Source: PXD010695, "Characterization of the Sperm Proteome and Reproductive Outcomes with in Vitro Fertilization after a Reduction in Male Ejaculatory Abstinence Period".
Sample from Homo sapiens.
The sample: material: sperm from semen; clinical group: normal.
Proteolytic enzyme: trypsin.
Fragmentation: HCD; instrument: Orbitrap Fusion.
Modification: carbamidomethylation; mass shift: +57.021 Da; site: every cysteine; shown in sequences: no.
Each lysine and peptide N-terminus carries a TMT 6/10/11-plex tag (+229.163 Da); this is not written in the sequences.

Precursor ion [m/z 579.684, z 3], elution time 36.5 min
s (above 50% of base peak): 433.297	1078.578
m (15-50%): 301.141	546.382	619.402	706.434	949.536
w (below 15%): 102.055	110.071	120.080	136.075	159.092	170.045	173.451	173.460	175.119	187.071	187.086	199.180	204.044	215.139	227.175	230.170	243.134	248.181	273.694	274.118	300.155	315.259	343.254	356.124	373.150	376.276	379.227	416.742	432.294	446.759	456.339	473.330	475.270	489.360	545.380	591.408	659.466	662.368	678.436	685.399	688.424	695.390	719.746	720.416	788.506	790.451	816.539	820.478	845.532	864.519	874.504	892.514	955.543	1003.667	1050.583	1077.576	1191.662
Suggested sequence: ILYSWGELLGK
How sure: 99%
Other contenders: none
Elemental formula: C78[13C]8H135N15[15N]2O20; Monoisotopic mass: 1736.0278 Da; Matched intensity: 81%; Protein: Rab GTPase-activating protein 1-like (RABGAP1L, Q5R372); Protein positions: 509-519; Taxon: Homo sapiens; Measured neutral mass: 1736.030 Da
Peak identities: y(1)+ +K at 376.276 | y(2)+ +G at 433.297 | y(3)+ +L at 546.382 | y(3)++ at 273.694 | y(4)+ +L at 659.466 | y(5)+ +E at 788.506 | y(6)+ +G at 845.532 | b(1)+ +I at 343.254 | b(2)+ +L at 456.339 | b(3)+ +Y at 619.402 | b(4)+ +S at 706.434 | b(5)+ +W at 892.514 | b(6)+ +G at 949.536 | b(7)+ +E at 1078.578 | b(8)+ +L at 1191.662 | b(4)-H2O+ at 688.424 | b(5)-H2O+ at 874.504 | a(1)+ at 315.259 | a(3)+ at 591.408 | a(4)+ at 678.436 | a(5)+ at 864.519 | a(7)+ at 1050.583 | internal-GE at 187.071 | internal-LL-CO at 199.180 | internal-EL-CO at 215.139 | internal-LL at 227.175 | internal-EL at 243.134 | internal-SW at 274.118 | internal-GEL at 300.155 | internal-WGE at 373.150 | Imm-E at 102.055 | Imm-Y at 136.075 | Imm-W at 159.092 | intact tag at 230.170